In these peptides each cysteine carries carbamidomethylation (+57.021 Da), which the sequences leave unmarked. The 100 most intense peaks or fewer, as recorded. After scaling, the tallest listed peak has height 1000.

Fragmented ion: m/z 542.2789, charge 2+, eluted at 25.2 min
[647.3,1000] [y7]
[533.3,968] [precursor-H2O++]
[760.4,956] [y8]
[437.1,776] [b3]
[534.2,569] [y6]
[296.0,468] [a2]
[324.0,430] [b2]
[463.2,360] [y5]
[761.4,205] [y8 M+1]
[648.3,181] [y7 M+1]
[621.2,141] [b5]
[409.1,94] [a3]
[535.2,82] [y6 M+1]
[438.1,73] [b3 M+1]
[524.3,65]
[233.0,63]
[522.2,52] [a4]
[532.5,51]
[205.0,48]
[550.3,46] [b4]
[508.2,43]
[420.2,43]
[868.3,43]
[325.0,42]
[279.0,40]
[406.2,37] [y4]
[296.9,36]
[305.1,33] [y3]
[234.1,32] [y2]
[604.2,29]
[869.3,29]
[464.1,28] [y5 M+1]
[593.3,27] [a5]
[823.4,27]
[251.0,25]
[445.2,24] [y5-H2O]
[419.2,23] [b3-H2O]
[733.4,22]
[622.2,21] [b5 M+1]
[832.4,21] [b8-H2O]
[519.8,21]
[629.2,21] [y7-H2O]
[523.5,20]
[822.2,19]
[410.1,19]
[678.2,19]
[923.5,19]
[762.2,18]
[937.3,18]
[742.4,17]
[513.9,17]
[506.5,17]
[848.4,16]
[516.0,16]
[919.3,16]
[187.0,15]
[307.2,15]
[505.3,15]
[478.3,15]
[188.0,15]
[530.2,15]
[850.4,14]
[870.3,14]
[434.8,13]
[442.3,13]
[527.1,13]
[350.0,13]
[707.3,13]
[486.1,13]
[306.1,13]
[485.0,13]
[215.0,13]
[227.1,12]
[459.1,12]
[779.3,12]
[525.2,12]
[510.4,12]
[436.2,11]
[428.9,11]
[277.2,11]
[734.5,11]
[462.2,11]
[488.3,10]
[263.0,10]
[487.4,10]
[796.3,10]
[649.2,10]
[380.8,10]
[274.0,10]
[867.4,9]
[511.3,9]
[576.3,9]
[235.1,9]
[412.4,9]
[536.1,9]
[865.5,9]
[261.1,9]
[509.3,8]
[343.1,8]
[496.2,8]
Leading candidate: CYIIAGTASK
P(correct): 0.99
PTMs: only the fixed ones
Elemental formula: C47H78N12O15S
Mass error: +0.2 ppm
Explained intensity: 83%
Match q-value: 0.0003
Order taken from the database: C1-Y2, S9-K10

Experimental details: Conditions of this sample: run type: standard; material: synthetic tryptic peptide pool. The instrument was Orbitrap Fusion ETD, and the fragmentation method was CID. The fragment scans are low resolution (about ±0.5 m/z). The sample consists of synthetic peptides.